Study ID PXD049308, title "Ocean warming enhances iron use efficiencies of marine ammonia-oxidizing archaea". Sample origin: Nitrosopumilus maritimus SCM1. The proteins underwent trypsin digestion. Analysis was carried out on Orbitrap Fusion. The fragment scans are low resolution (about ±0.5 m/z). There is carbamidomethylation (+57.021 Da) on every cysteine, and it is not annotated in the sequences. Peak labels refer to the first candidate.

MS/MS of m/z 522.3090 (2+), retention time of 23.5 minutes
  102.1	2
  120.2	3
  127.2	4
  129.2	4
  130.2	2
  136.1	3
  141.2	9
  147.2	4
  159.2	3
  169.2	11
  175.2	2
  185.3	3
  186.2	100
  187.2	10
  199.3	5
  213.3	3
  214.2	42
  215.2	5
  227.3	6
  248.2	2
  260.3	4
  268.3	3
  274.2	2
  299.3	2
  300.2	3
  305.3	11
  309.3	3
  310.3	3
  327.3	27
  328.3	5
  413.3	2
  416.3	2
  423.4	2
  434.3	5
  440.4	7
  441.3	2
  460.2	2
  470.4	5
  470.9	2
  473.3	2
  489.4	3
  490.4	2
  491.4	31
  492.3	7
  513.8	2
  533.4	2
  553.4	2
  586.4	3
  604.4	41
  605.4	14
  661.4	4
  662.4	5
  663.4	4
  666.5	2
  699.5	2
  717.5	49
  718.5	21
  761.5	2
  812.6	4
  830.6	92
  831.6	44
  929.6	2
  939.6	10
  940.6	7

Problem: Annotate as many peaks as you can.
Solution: y1 +K (147.2), y2 +T (248.2), y3 +G (305.3), y4 +E (434.3), y5 +G (491.4), y6 +L (604.4), y7 +L (717.5), y8 +L (830.6), b2 +NV (214.2), b3 +L (327.3), b4 +L (440.4), b5 +L (553.4), y1-H2O (129.2), y4-H2O (416.3), y5-H2O (473.3), y6-H2O (586.4), y7-H2O (699.5), y8-H2O (812.6), b3-H2O (309.3), b3-NH3 (310.3), b4-NH3 (423.4), a2 (186.2), a3 (299.3), b4 isotope (441.3), y5 isotope (492.3), y6 isotope (605.4), y7 isotope (718.5), y8 isotope (831.6)

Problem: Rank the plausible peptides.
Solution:
1) NVLLLGEGTK [secure, 99%]

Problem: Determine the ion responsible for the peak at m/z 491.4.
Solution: Assignment for m/z 491.4: y5, i.e. the last 5 residues (GEGTK), charge 1+.